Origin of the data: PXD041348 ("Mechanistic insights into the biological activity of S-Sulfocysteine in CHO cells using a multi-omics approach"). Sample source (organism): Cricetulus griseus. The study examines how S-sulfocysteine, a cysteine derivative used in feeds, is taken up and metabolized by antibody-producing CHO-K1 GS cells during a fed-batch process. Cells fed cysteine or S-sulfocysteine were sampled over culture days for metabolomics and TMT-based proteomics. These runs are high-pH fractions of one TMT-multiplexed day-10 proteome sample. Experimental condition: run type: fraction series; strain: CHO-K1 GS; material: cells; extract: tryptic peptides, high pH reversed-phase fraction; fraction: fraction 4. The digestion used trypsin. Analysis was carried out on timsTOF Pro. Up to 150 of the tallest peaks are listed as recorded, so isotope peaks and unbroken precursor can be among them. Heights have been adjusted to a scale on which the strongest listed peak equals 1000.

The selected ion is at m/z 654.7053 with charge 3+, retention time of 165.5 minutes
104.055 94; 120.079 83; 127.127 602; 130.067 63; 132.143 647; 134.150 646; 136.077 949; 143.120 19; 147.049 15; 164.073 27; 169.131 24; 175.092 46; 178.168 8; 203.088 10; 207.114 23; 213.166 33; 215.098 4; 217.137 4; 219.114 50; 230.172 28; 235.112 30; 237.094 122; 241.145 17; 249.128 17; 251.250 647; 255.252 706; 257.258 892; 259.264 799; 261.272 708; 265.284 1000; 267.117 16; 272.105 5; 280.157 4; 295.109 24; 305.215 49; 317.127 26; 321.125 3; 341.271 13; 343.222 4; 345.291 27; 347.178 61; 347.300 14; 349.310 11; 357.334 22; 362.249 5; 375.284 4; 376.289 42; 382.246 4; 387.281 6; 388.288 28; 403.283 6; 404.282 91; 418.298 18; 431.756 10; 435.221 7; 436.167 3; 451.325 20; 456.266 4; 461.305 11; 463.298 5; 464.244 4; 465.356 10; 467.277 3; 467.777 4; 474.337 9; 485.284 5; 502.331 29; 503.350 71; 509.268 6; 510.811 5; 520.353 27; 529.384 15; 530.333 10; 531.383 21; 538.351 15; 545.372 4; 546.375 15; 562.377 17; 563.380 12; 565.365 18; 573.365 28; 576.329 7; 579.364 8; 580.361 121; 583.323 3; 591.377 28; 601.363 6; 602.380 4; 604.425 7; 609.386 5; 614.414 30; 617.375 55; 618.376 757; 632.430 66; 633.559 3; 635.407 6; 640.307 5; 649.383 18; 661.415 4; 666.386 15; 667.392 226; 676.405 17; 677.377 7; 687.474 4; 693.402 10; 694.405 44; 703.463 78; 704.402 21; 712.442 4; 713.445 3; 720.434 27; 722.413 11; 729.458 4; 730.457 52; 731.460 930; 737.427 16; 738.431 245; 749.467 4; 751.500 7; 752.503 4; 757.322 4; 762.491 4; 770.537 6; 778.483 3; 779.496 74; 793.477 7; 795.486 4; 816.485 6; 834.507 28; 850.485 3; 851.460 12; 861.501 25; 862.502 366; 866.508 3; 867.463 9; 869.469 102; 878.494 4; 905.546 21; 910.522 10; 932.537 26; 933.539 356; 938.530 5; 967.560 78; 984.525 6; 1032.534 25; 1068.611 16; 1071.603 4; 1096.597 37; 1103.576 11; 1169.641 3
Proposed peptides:
1. [+304.2071]-LLTFMGMAVENK[+304.2071] (confidence 0.90)
Elemental formula: C76[13C]14H150N16[15N]4O23S2 | Calculated mass: 1961.0975 Da | Order taken from the database: M5-G6, M7-A8
Labelled peaks: y1 (451.325); y2 (565.365); y3 (694.405); y4 (793.477); b1 (418.298); b2 (531.383); b3 (632.430); b4 (779.496); b6 (967.560); b8 (1169.641); y3-NH3 (677.377); b3-H2O (614.414); a4 (751.500); imm(M) (104.055); imm(F) (120.079); intact tag (305.215); reporter ion (127.127); reporter ion (132.143); reporter ion (134.150); a4 13C (752.503)
Probable second peptide in the scan: [+304.2071]-VVDLMAYMASK[+304.2071]E/3 at m/z 655.69, with b2 (503.350); y2 (580.361); b3 (618.376); y3 (667.392); b4 (731.460); y4 (738.431); b5 (862.502); y5 (869.469); b6 (933.539); y6 (1032.534); b7 (1096.597); y7 (1103.576)